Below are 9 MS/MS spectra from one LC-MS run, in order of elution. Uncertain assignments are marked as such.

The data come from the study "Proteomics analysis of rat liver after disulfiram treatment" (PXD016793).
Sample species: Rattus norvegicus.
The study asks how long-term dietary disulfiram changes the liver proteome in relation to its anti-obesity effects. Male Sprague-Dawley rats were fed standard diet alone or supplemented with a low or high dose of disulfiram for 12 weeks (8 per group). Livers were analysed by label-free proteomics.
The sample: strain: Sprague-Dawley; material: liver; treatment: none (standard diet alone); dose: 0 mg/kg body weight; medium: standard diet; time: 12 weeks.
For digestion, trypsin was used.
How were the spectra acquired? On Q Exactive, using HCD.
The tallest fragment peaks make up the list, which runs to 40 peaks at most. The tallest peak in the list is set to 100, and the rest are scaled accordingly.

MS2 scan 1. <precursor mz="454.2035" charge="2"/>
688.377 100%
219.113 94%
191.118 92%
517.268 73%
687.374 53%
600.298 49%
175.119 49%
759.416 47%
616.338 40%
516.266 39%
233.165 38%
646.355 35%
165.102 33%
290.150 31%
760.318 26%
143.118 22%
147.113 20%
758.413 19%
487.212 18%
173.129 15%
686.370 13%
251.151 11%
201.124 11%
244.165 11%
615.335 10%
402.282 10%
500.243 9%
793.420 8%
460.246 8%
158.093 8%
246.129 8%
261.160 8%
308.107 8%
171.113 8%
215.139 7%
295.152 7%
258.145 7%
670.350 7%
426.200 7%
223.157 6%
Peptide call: FC[+57.0215]LDN[-17.0265]GAK
How sure: 30%
Assignments:
688.377 100% (unassigned)
219.113 94% (unassigned)
191.118 92% (unassigned)
517.268 73% (unassigned)
687.374 53% (unassigned)
600.298 49% (y6)
175.119 49% (unassigned)
759.416 47% (unassigned)
616.338 40% (unassigned)
516.266 39% (unassigned)
233.165 38% (unassigned)
646.355 35% (unassigned)
165.102 33% (unassigned)
290.150 31% (unassigned)
760.318 26% (y7)
143.118 22% (unassigned)
147.113 20% (y1)
758.413 19% (unassigned)
487.212 18% (y5)
173.129 15% (unassigned)
686.370 13% (unassigned)
251.151 11% (unassigned)
201.124 11% (y2-NH3)
244.165 11% (unassigned)
615.335 10% (unassigned)
402.282 10% (unassigned)
500.243 9% (unassigned)
793.420 8% (unassigned)
460.246 8% (unassigned)
158.093 8% (unassigned)
246.129 8% (unassigned)
261.160 8% (unassigned)
308.107 8% (b2)
171.113 8% (unassigned)
215.139 7% (unassigned)
295.152 7% (unassigned)
258.145 7% (y3-NH3)
670.350 7% (unassigned)
426.200 7% (unassigned)
223.157 6% (unassigned)

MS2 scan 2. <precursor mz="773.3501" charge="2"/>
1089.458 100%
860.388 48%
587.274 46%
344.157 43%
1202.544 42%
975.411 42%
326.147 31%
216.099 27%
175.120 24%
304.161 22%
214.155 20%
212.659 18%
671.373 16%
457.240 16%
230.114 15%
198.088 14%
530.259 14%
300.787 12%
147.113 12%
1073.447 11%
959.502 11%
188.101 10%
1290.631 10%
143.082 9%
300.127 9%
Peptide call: NTQINN[+0.9840]SWGPEER
How sure: 99%
Modifications: deamidation on N6; Chemical formula: C64H96N20O25; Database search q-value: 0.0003
Assignments:
1089.458 100% (y9)
860.388 48% (y7)
587.274 46% (y5)
344.157 43% (b3)
1202.544 42% (y10)
975.411 42% (y8)
326.147 31% (b3-H2O)
216.099 27% (b2)
175.120 24% (y1)
304.161 22% (y2)
214.155 20% (unassigned)
212.659 18% (unassigned)
671.373 16% (unassigned)
457.240 16% (b4)
230.114 15% (internal TQ)
198.088 14% (b2-H2O)
530.259 14% (y4)
300.787 12% (unassigned)
147.113 12% (unassigned)
1073.447 11% (unassigned)
959.502 11% (unassigned)
188.101 10% (a2)
1290.631 10% (unassigned)
143.082 9% (unassigned)
300.127 9% (unassigned)

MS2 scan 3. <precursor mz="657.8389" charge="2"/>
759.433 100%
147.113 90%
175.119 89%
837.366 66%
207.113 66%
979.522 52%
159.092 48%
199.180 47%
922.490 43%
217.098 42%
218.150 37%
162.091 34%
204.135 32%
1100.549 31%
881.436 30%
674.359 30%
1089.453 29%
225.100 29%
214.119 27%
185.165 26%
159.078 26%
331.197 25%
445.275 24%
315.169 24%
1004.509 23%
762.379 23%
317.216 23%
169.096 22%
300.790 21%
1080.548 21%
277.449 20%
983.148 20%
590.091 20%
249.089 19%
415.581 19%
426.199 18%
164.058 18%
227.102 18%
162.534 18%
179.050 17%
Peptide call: FSTGYGSAVQVAK
How sure: 99%
Modifications: none; Chemical formula: C59H91N15O19; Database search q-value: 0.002
Assignments:
759.433 100% (y8)
147.113 90% (y1)
175.119 89% (unassigned)
837.366 66% (unassigned)
207.113 66% (a2)
979.522 52% (y10)
159.092 48% (unassigned)
199.180 47% (unassigned)
922.490 43% (y9)
217.098 42% (b2-H2O)
218.150 37% (y2)
162.091 34% (unassigned)
204.135 32% (unassigned)
1100.549 31% (unassigned)
881.436 30% (unassigned)
674.359 30% (unassigned)
1089.453 29% (unassigned)
225.100 29% (unassigned)
214.119 27% (unassigned)
185.165 26% (unassigned)
159.078 26% (unassigned)
331.197 25% (unassigned)
445.275 24% (y4)
315.169 24% (unassigned)
1004.509 23% (unassigned)
762.379 23% (unassigned)
317.216 23% (y3)
169.096 22% (unassigned)
300.790 21% (unassigned)
1080.548 21% (y11)
277.449 20% (unassigned)
983.148 20% (unassigned)
590.091 20% (unassigned)
249.089 19% (unassigned)
415.581 19% (unassigned)
426.199 18% (unassigned)
164.058 18% (unassigned)
227.102 18% (unassigned)
162.534 18% (unassigned)
179.050 17% (unassigned)

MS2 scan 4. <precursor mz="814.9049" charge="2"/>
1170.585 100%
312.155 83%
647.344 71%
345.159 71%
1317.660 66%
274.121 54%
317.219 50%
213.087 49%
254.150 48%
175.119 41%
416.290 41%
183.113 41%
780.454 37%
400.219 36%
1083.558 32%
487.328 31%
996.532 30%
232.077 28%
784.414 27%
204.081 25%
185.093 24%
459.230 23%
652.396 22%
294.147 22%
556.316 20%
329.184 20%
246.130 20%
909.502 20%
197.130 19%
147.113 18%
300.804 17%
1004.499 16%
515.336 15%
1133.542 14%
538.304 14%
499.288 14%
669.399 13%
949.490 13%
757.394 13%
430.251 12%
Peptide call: DPVFSSSEGAHQVLR
How sure: 99%
Modifications: none; Chemical formula: C70H109N21O24; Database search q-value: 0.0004; Protein match: Vitamin K-dependent protein C (Proc, P31394)
Assignments:
1170.585 100% (y11)
312.155 83% (b3)
647.344 71% (unassigned)
345.159 71% (unassigned)
1317.660 66% (y12)
274.121 54% (unassigned)
317.219 50% (unassigned)
213.087 49% (b2)
254.150 48% (unassigned)
175.119 41% (y1)
416.290 41% (unassigned)
183.113 41% (unassigned)
780.454 37% (y7)
400.219 36% (unassigned)
1083.558 32% (y10)
487.328 31% (unassigned)
996.532 30% (y9)
232.077 28% (unassigned)
784.414 27% (unassigned)
204.081 25% (unassigned)
185.093 24% (a2)
459.230 23% (b4)
652.396 22% (y5)
294.147 22% (b3-H2O)
556.316 20% (unassigned)
329.184 20% (unassigned)
246.130 20% (unassigned)
909.502 20% (y8)
197.130 19% (internal PV)
147.113 18% (unassigned)
300.804 17% (unassigned)
1004.499 16% (unassigned)
515.336 15% (y4)
1133.542 14% (unassigned)
538.304 14% (unassigned)
499.288 14% (unassigned)
669.399 13% (unassigned)
949.490 13% (unassigned)
757.394 13% (y14 2+)
430.251 12% (unassigned)

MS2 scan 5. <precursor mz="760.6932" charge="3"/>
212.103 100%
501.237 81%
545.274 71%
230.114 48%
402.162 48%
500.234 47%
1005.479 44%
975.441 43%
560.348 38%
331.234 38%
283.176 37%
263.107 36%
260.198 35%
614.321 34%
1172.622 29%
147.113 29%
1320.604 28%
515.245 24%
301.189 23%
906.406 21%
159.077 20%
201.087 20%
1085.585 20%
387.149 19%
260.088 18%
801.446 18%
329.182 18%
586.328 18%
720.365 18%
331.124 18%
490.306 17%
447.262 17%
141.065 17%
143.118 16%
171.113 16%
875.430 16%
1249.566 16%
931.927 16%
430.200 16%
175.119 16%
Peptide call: ASAVSGADGNKAEDADVEEMALK at M+2
How sure: 99%
Modifications: none; Chemical formula: C92H152N26O39S; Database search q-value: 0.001; Protein match: O-phosphoseryl-tRNA(Sec) selenium transferase (Sepsecs, A6IJH3)
Assignments:
212.103 100% (b3-H2O)
501.237 81% (unassigned)
545.274 71% (unassigned)
230.114 48% (b3)
402.162 48% (unassigned)
500.234 47% (unassigned)
1005.479 44% (y9)
975.441 43% (y19 2+)
560.348 38% (unassigned)
331.234 38% (y3)
283.176 37% (unassigned)
263.107 36% (unassigned)
260.198 35% (y2)
614.321 34% (unassigned)
1172.622 29% (unassigned)
147.113 29% (y1)
1320.604 28% (y12)
515.245 24% (b12 2+)
301.189 23% (a4)
906.406 21% (unassigned)
159.077 20% (b2)
201.087 20% (internal AE)
1085.585 20% (unassigned)
387.149 19% (internal AEDA)
260.088 18% (unassigned)
801.446 18% (unassigned)
329.182 18% (b4)
586.328 18% (unassigned)
720.365 18% (y6)
331.124 18% (internal SGAD)
490.306 17% (unassigned)
447.262 17% (unassigned)
141.065 17% (b2-H2O)
143.118 16% (internal AV-CO)
171.113 16% (internal AV)
875.430 16% (unassigned)
1249.566 16% (y11)
931.927 16% (y18 2+)
430.200 16% (unassigned)
175.119 16% (unassigned)

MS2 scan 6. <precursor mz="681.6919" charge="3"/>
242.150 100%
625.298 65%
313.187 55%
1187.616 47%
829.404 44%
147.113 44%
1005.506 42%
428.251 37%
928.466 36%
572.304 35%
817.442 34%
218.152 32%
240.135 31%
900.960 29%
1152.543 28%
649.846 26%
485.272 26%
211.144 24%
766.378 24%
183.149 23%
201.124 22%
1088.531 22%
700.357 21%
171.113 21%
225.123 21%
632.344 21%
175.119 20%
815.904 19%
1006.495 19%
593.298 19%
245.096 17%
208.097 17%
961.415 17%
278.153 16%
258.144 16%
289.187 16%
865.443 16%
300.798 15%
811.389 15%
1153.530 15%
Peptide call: LQAVVSEQPNKDVVEQMK at M+1
How sure: 90%
Modifications: none; Chemical formula: C87H148N24O30S; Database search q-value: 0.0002; Protein match: Kinectin 1 (Ktn1, A0A8I6A4W2)
Assignments:
242.150 100% (b2)
625.298 65% (unassigned)
313.187 55% (b3)
1187.616 47% (y10)
829.404 44% (unassigned)
147.113 44% (y1)
1005.506 42% (unassigned)
428.251 37% (unassigned)
928.466 36% (unassigned)
572.304 35% (unassigned)
817.442 34% (unassigned)
218.152 32% (unassigned)
240.135 31% (unassigned)
900.960 29% (y16 2+)
1152.543 28% (unassigned)
649.846 26% (unassigned)
485.272 26% (unassigned)
211.144 24% (unassigned)
766.378 24% (y13 2+)
183.149 23% (unassigned)
201.124 22% (unassigned)
1088.531 22% (unassigned)
700.357 21% (unassigned)
171.113 21% (unassigned)
225.123 21% (b2-NH3)
632.344 21% (unassigned)
175.119 20% (unassigned)
815.904 19% (y14 2+)
1006.495 19% (unassigned)
593.298 19% (unassigned)
245.096 17% (unassigned)
208.097 17% (unassigned)
961.415 17% (unassigned)
278.153 16% (y2)
258.144 16% (unassigned)
289.187 16% (unassigned)
865.443 16% (y15 2+)
300.798 15% (unassigned)
811.389 15% (unassigned)
1153.530 15% (unassigned)

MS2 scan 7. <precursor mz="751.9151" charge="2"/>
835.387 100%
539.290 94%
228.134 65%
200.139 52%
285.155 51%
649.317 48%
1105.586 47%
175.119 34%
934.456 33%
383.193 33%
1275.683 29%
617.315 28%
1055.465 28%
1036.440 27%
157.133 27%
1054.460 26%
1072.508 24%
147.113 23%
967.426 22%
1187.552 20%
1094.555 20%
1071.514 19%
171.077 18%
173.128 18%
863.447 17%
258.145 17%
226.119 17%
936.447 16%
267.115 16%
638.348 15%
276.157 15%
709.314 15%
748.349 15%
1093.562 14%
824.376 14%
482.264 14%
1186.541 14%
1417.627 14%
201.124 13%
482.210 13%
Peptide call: NLGIGK[+57.0215]ITPFEEK
How sure: 75%
Assignments:
835.387 100% (unassigned)
539.290 94% (unassigned)
228.134 65% (b2)
200.139 52% (a2)
285.155 51% (b3)
649.317 48% (y5)
1105.586 47% (y9)
175.119 34% (unassigned)
934.456 33% (unassigned)
383.193 33% (unassigned)
1275.683 29% (y11)
617.315 28% (unassigned)
1055.465 28% (unassigned)
1036.440 27% (unassigned)
157.133 27% (unassigned)
1054.460 26% (unassigned)
1072.508 24% (unassigned)
147.113 23% (y1)
967.426 22% (unassigned)
1187.552 20% (unassigned)
1094.555 20% (unassigned)
1071.514 19% (unassigned)
171.077 18% (unassigned)
173.128 18% (unassigned)
863.447 17% (y7)
258.145 17% (y2-H2O)
226.119 17% (unassigned)
936.447 16% (unassigned)
267.115 16% (unassigned)
638.348 15% (y11 2+)
276.157 15% (y2)
709.314 15% (unassigned)
748.349 15% (unassigned)
1093.562 14% (unassigned)
824.376 14% (unassigned)
482.264 14% (unassigned)
1186.541 14% (unassigned)
1417.627 14% (unassigned)
201.124 13% (unassigned)
482.210 13% (unassigned)

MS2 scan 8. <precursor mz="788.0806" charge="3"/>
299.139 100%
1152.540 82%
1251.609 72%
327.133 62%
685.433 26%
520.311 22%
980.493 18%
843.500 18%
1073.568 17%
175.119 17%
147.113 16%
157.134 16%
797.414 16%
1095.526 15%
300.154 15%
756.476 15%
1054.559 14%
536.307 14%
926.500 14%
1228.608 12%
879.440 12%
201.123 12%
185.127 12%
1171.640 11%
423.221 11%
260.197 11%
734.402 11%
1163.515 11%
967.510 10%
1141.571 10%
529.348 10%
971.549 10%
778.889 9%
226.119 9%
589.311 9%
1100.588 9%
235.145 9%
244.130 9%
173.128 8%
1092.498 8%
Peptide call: LAQGFGVD[-18.0106]HGQVAEQSAGVLQLR
How sure: 35%
Assignments:
299.139 100% (unassigned)
1152.540 82% (unassigned)
1251.609 72% (unassigned)
327.133 62% (unassigned)
685.433 26% (y6)
520.311 22% (unassigned)
980.493 18% (unassigned)
843.500 18% (y8)
1073.568 17% (unassigned)
175.119 17% (y1)
147.113 16% (unassigned)
157.134 16% (a2)
797.414 16% (unassigned)
1095.526 15% (unassigned)
300.154 15% (unassigned)
756.476 15% (y7)
1054.559 14% (unassigned)
536.307 14% (unassigned)
926.500 14% (unassigned)
1228.608 12% (unassigned)
879.440 12% (unassigned)
201.123 12% (unassigned)
185.127 12% (b2)
1171.640 11% (y11)
423.221 11% (unassigned)
260.197 11% (unassigned)
734.402 11% (unassigned)
1163.515 11% (unassigned)
967.510 10% (unassigned)
1141.571 10% (unassigned)
529.348 10% (y4)
971.549 10% (y9)
778.889 9% (unassigned)
226.119 9% (unassigned)
589.311 9% (unassigned)
1100.588 9% (y10)
235.145 9% (unassigned)
244.130 9% (unassigned)
173.128 8% (unassigned)
1092.498 8% (unassigned)

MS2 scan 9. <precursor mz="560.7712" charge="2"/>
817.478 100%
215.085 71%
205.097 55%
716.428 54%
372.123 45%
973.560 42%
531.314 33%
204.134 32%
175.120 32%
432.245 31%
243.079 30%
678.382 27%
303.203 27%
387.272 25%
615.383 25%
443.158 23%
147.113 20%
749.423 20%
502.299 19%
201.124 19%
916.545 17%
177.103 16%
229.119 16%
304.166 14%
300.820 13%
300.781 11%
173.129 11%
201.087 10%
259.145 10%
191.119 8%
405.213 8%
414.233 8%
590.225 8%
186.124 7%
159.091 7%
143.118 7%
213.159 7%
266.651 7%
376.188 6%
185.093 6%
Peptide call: C[+39.9949]VEAFVEVGK
How sure: 75%
Assignments:
817.478 100% (unassigned)
215.085 71% (a2)
205.097 55% (unassigned)
716.428 54% (unassigned)
372.123 45% (b3)
973.560 42% (unassigned)
531.314 33% (y5)
204.134 32% (y2)
175.120 32% (unassigned)
432.245 31% (y4)
243.079 30% (b2)
678.382 27% (y6)
303.203 27% (y3)
387.272 25% (unassigned)
615.383 25% (unassigned)
443.158 23% (b4)
147.113 20% (y1)
749.423 20% (y7)
502.299 19% (unassigned)
201.124 19% (internal VE-CO)
916.545 17% (unassigned)
177.103 16% (unassigned)
229.119 16% (internal VE)
304.166 14% (unassigned)
300.820 13% (unassigned)
300.781 11% (unassigned)
173.129 11% (unassigned)
201.087 10% (internal EA)
259.145 10% (unassigned)
191.119 8% (unassigned)
405.213 8% (unassigned)
414.233 8% (y4-H2O)
590.225 8% (b5)
186.124 7% (y2-H2O)
159.091 7% (unassigned)
143.118 7% (unassigned)
213.159 7% (unassigned)
266.651 7% (unassigned)
376.188 6% (internal FVE)
185.093 6% (unassigned)